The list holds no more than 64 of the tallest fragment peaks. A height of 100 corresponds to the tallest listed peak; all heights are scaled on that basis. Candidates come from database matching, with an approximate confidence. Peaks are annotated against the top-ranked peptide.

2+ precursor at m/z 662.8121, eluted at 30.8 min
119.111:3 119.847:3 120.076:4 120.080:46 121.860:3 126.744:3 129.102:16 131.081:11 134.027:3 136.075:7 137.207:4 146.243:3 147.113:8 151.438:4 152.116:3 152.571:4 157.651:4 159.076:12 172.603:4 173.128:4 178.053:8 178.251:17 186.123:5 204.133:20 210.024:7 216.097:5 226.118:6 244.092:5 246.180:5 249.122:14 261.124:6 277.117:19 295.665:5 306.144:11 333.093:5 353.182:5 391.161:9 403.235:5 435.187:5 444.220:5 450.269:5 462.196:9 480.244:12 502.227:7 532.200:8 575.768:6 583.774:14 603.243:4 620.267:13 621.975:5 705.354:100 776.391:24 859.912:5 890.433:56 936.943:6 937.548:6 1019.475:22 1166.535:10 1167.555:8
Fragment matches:
- 147.11: y1 +K
- 204.13: y2 +G
- 480.24: y4 +FE
- 705.35: y6 +PQ
- 353.18: y6^2+
- 776.39: y7 +A
- 890.43: y8 +N
- 1019.48: y9 +E
- 1166.54: y10 +F
- 583.77: y10^2+
- 159.08: b2 +SA
- 306.14: b3 +F
- 435.19: b4 +E
- 620.27: b6 +NA
- 129.10: y1-18
- 186.12: y2-18
- 532.20: b5-17
- 603.24: b6-17
- 131.08: a2
- 216.10: internal EN-28
- 226.12: internal PQ
- 244.09: internal EN
- 249.12: internal FE-28
- 277.12: internal FE
- 391.16: internal FEN
- 444.22: internal APQF
- 462.20: internal AFEN
- 502.23: internal PQFE
- 120.08: imm. F
ID: SAFENAPQFEGK
ID confidence: very high
Mods: none | Chemical formula: C59H85N15O20 | Calculated monoisotopic mass: 1323.6095 Da | Mass error: +0.1 ppm | Explained intensity: 76% | Bond coverage: 8 of 11 | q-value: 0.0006

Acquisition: The proteins underwent trypsin digestion. Instrument and fragmentation method: Orbitrap Fusion Lumos, HCD.